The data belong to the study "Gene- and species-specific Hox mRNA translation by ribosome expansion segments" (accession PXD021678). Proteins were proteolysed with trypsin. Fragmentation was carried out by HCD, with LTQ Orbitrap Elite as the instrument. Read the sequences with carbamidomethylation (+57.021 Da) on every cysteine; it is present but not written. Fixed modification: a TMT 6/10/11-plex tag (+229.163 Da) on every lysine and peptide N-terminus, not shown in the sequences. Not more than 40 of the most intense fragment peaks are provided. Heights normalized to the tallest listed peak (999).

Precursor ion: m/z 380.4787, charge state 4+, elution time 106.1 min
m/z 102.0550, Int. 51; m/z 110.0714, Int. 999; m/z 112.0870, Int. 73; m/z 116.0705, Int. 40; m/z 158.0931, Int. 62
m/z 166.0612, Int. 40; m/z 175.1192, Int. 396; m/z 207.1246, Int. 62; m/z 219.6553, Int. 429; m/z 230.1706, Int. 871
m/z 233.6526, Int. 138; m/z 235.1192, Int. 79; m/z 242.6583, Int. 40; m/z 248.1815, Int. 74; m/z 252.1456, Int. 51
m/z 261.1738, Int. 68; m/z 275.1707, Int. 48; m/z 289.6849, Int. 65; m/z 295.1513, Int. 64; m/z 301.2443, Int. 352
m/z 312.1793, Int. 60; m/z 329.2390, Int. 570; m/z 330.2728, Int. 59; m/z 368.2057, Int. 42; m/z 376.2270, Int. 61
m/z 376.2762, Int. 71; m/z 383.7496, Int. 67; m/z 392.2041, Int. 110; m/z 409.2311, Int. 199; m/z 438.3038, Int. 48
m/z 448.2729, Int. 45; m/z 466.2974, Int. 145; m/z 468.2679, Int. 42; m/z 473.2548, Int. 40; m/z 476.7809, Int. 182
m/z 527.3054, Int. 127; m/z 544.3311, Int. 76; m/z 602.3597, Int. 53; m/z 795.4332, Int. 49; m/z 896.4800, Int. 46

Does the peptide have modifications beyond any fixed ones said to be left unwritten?
None to report.

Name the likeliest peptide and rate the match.
VHTGEKPHR, 0.99

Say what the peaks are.
175.1192: y(1) +R, 312.1793: y(2) +H, 409.2311: y(3) +P, 383.7496: y(4)²⁺ +K, 448.2729: y(5)²⁺ +E, 476.7809: y(6)²⁺ +G, 527.3054: y(7)²⁺ +T, 329.2390: b(1) +V, 466.2974: b(2) +H, 233.6526: b(2)²⁺, 158.0931: y(1)-NH3, 295.1513: y(2)-NH3, 392.2041: y(3)-NH3, 468.2679: y(6)-NH3²⁺, 275.1707: b(3)-H2O²⁺, 368.2057: b(5)-H2O²⁺, 301.2443: a(1), 438.3038: a(2), 207.1246: int PH-CO, 235.1192: int PH, 544.3311: int GEK, 102.0550: imm(E), 110.0714: imm(H), 112.0870: imm(R-NH3), 230.1706: tag ion

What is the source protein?
Zinc finger protein 771 (Znf771, Q8BJ90), residues 224 to 232.

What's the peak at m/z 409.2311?
Ion y(3) is the peak at m/z 409.2311: the last 3 residues (PHR), charge 1+.

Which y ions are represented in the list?
y1, y2, y3, y4, y5, y6 and y7.

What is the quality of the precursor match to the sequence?
Against the calculated m/z of 380.4781, the error is +1.6 ppm.